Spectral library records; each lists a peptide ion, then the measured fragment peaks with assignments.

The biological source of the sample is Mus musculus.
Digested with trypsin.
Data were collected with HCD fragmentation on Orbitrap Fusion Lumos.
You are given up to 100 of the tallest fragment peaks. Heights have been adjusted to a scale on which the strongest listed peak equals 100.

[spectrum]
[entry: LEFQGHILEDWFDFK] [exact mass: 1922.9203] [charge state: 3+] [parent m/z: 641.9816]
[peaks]
159.092;5 "imm. W"
165.102;4
167.093;3
173.543;2
173.552;5
195.088;7
197.128;3
215.139;51 "a_2"
217.136;3
226.155;3
233.165;34
243.134;29 "b_2"
244.166;22
245.131;2
259.108;3
261.160;12
276.134;6
276.171;3 "y_2-18"
294.181;29 "y_2"
302.114;2
308.172;5 "int. GHI"
345.213;6
368.721;3
382.719;3
409.208;11 "y_3"
422.240;3
425.263;12
439.261;4
442.220;6
466.782;5
470.215;10 "int. FQGH"
490.784;5
504.781;5
545.329;16
547.325;3
549.988;3
550.331;5
555.304;6
555.992;25
556.276;8 "y_4"
571.263;2
581.247;2
583.299;11
599.258;4
604.840;2
635.326;3
658.414;18
665.362;4
675.330;6 "y_10(2+)"
684.346;3 "a_6"
694.331;3 "b_6-18"
695.325;2
696.383;5
703.841;9 "y_11(2+)"
712.341;9 "b_6"
736.433;3
742.356;16 "y_5"
758.864;4 "y_12-18(2+)"
759.359;8 "y_12-17(2+)"
764.430;6
767.870;5 "y_12(2+)"
784.958;21
789.453;21
811.471;2
823.886;4
824.479;9
825.424;8 "b_7"
831.447;9
832.899;2
833.484;100
841.403;33 "y_13(2+)"
857.383;11 "y_6"
867.373;2
877.514;7
896.920;9 "y_14-18(2+)"
902.538;7
905.925;14 "y_14(2+)"
907.021;5
940.453;6
968.416;2 "y_7-18"
986.426;16 "y_7"
1001.602;3
1008.555;6
1024.584;3
1051.484;2
1069.494;3
1099.510;33 "y_8"
1113.499;3
1116.633;5
1121.638;4
1126.531;4
1182.579;3 "b_10"
1212.593;18 "y_9"
1244.727;4
1321.752;2
1349.651;4 "y_10"
1388.628;8
1406.672;11 "y_11"
1422.802;9
1517.670;4
Confidence: high

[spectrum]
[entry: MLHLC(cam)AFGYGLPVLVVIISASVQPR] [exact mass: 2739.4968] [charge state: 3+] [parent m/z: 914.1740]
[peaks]
159.091;20
159.151;6
169.133;24 "int. PV-28"
170.586;7
173.129;9 "int. IS-28"
173.542;20
173.552;83
175.119;8 "y_1"
179.636;6
185.164;9 "int. VL-28"
193.356;7
197.128;30 "int. PV"
200.139;13 "int. VQ-28"
201.123;11 "int. IS"
213.159;9 "int. VL"
218.059;13
228.133;12 "int. VQ"
240.098;12
272.172;30 "y_2"
282.217;8
287.467;8
292.529;7
310.212;30 "int. LPV"
320.539;7
331.142;15
339.165;9
359.264;8
363.204;8
400.230;13 "y_3"
409.281;12 "int. PVLV"
483.183;13
499.298;20 "y_4"
508.352;9 "int. PVLVV"
571.325;12
586.331;44 "y_5"
632.306;19 "b_11(2+)"
657.367;72 "y_6"
680.831;15 "b_12(2+)"
706.076;8
730.363;43 "b_13(2+)"
738.389;10
744.398;100 "y_7"
779.896;17
786.907;37 "b_14(2+)"
800.613;9
811.087;10
815.417;9
822.440;11
822.937;13
836.437;46 "b_15(2+)"
843.394;9
849.944;9
857.482;84 "y_8"
873.411;9 "b_7"
875.143;9
884.959;12
885.973;25 "b_16(2+)"
970.567;83 "y_9"
972.480;12
975.187;9
985.644;11
1005.002;12
1008.521;11
1012.548;11
1032.482;10
1069.031;9
1069.634;56 "y_10"
1093.500;13 "b_9"
1099.314;10
1128.548;13
1144.064;11
1150.518;29 "b_10"
1168.703;27 "y_11"
1172.594;20
1184.608;13
1185.561;11
1217.105;11
1235.596;13
1263.599;84 "b_11"
1282.816;9
1370.699;12
1385.713;13
1397.835;19
1460.722;12
Confidence: high

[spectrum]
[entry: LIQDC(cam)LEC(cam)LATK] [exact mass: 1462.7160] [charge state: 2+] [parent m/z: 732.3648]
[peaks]
129.102;6 "y_1-18"
133.043;6 "imm. C(cam)"
136.075;17
143.081;5
147.113;14 "y_1"
159.092;5
173.549;44
175.119;9
193.061;5
199.180;100 "a_2"
200.103;5
227.175;30 "b_2"
230.081;9
242.150;9 "int. IQ"
244.092;17 "int. QD"
246.155;8
248.160;21 "y_2"
256.144;5
271.139;12
274.121;6 "int. C(cam)L"
284.138;7
303.100;5
311.105;6
315.130;5
319.197;25 "y_3"
335.134;5
347.202;4
355.233;13 "b_3"
362.204;4
365.127;6
369.177;5
376.150;6
387.095;23
397.170;4
400.153;5
403.164;5 "int. C(cam)LE"
404.122;6 "int. QDC(cam)"
409.171;5
412.232;4
430.244;42
432.280;10 "y_4"
470.258;5 "b_4"
471.261;5
473.282;4
497.736;4 "y_8(2+)"
500.180;5
541.278;5
556.307;8
561.336;7
592.310;30 "y_5"
601.771;5
610.274;70 "y_10-18(2+)"
615.343;9
619.279;20 "y_10(2+)"
629.224;7
646.250;5
658.305;4
674.417;7
675.818;7 "y_11(2+)"
703.342;9 "y_6-18"
704.394;7
709.777;5
721.352;53 "y_6"
723.390;6
759.335;4
786.587;4
789.381;19
803.458;7
811.332;5
823.753;5
824.083;4
824.414;5
834.434;24 "y_7"
860.417;14
872.775;11
873.105;14
873.443;12
905.397;13
905.899;18
918.550;4
924.509;4
946.479;4
994.464;36 "y_8"
999.421;4
1011.540;5
1012.543;6
1048.587;7
1069.452;5
1071.458;5
1082.576;8
1100.895;4
1109.364;5
1109.490;90 "y_9"
1206.510;4
1207.520;6
1219.541;11 "y_10-18"
1220.522;45 "y_10-17"
1237.548;78 "y_10"
1263.689;7
1284.628;5
Confidence: high

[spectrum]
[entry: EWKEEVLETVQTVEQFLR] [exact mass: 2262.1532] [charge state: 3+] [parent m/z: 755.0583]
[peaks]
159.092;2 "imm. W"
173.129;11 "int. TV-28"
173.546;2
175.119;13 "y_1"
195.076;5
201.123;7 "int. TV"
212.103;5 "int. QT-18"
213.087;9 "int. ET-18"
228.134;5 "int. VQ"
229.118;2 "int. EV"
230.114;4 "int. QT"
231.098;2 "int. ET"
243.134;6 "int. LE"
266.150;2
288.135;4 "a_2"
288.203;8 "y_2"
294.145;3
298.119;4 "b_2-18"
311.172;3 "int. TVQ-18"
312.156;3
316.129;3 "b_2"
326.171;9 "int. LET-18"
329.182;4 "int. TVQ"
344.182;3 "int. LET"
358.161;2 "int. EEV"
425.240;3
426.214;2 "b_3-18"
435.272;12 "y_3"
448.730;2 "b_7-18(2+)"
458.227;2 "int. ETVQ"
486.256;5 "int. KEEV"
492.767;3
501.772;16 "y_8-18(2+)"
510.778;3 "y_8(2+)"
513.251;2 "b_8-18(2+)"
522.257;3 "b_8(2+)"
546.305;2 "y_4-17"
551.307;2 "y_9-18(2+)"
554.770;8
555.265;8
563.331;23 "y_4"
563.775;13 "b_9-18(2+)"
572.780;5 "b_9(2+)"
573.273;4 "b_4"
590.307;4
599.340;5
604.305;2
613.310;3 "b_10-18(2+)"
672.341;2
674.363;4 "y_5-18"
675.353;3 "y_11(2+)"
684.300;7 "b_5-18"
692.373;64 "y_5"
702.310;5 "b_5"
718.857;2
719.356;2
727.863;4 "b_12-18(2+)"
728.377;7
737.372;3
765.358;3
783.368;24 "b_6-18"
791.441;49 "y_6"
797.384;2
801.379;15 "b_6"
811.419;4
829.430;5
866.406;2
868.456;2
874.478;4 "y_7-18"
875.471;3 "y_7-17"
878.442;2
884.417;3
892.489;88 "y_7"
896.452;19 "b_7-18"
914.463;11 "b_7"
928.499;2
985.513;6
997.499;4
1002.538;22 "y_8-18"
1003.528;31 "y_8-17"
1013.462;2
1015.509;3 "a_8"
1020.548;100 "y_8"
1025.495;9 "b_8-18"
1031.474;2
1043.506;12 "b_8"
1084.577;2
1101.604;3 "y_9-18"
1108.532;9
1119.617;13 "y_9"
1126.543;23 "b_9-18"
1144.553;14 "b_9"
1202.652;3 "y_10-18"
1203.644;3 "y_10-17"
1207.599;3
1220.664;9 "y_10"
1225.610;8 "b_10-18"
1243.622;7 "b_10"
1349.706;4 "y_11"
1371.679;2 "b_11"
Confidence: high